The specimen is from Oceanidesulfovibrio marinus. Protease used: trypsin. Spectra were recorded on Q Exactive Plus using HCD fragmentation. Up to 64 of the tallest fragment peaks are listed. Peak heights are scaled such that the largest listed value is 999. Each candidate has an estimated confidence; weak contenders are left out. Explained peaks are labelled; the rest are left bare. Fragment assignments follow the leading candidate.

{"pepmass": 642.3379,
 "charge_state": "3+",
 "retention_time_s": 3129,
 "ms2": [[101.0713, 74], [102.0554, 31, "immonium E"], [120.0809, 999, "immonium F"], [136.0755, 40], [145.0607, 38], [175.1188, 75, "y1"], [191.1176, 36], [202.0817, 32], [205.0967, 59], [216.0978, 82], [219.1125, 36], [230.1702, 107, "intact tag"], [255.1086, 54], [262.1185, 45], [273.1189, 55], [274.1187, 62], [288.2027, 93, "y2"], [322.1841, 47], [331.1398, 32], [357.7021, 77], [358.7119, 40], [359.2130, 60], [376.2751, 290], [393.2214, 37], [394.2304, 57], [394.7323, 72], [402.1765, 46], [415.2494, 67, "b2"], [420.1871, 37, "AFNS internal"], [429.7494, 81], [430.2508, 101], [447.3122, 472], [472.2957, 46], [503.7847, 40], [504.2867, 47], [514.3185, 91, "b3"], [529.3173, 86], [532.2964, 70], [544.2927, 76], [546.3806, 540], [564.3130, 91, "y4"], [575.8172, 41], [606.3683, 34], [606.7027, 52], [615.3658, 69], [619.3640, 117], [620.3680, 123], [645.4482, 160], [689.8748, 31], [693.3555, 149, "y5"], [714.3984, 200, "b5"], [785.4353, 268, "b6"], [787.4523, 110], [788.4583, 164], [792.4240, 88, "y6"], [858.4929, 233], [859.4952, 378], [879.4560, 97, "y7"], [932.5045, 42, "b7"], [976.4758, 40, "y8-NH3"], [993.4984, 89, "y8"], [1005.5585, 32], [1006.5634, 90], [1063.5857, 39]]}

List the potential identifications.
(+229.16)-NAVEAAFNSVEFELR (99%)
Likely also present: (+229.16)-LEFPAAFGSQVVAK(+229.16) [z=3] - y1 376.2751, y2 447.3122, b2 472.2957, y3 546.3806, b3 619.3640, y4 645.4482, b5 787.4523, b6 858.4929, b7 1005.5585